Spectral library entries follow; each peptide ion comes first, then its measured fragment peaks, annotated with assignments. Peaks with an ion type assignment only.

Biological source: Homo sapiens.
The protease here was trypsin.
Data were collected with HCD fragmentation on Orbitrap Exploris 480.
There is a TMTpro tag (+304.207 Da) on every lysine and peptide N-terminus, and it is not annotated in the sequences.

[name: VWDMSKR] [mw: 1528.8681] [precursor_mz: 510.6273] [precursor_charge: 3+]
m/z          INTENSITY    Annotation
======================================
112.087      18           R-NH3 immonium
158.092      19           y1-NH3
159.092      36           W immonium
175.119      100          y1
305.215      54           tag ion
376.288      29           a1
404.283      68           b1
413.250      54           y4++
687.380      22           b3-H2O
705.389      67           b3
1126.601     17           y6
ID confidence: 95%

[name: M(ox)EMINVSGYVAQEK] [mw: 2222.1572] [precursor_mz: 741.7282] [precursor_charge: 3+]
m/z          INTENSITY    Annotation
======================================
136.076      100          Y immonium
145.061      10           int SG
228.134      13           int IN
305.215      38           tag ion
308.124      12           int SGY
345.709      8            y3-H2O++
451.320      67           y1
452.250      10           b1
517.294      8            b2-CH4SO
562.352      8            y2-H2O
580.363      42           y2
581.291      37           b2
648.333      14           b3-CH4SO
691.395      19           y3-NH3
708.421      20           y3
712.332      73           b3
761.419      11           b4-CH4SO
762.432      10           y4-NH3
779.458      37           y4
825.416      38           b4
875.459      16           b5-CH4SO
878.527      8            y5
939.459      52           b5
1182.582     10           b8
ID confidence: 99%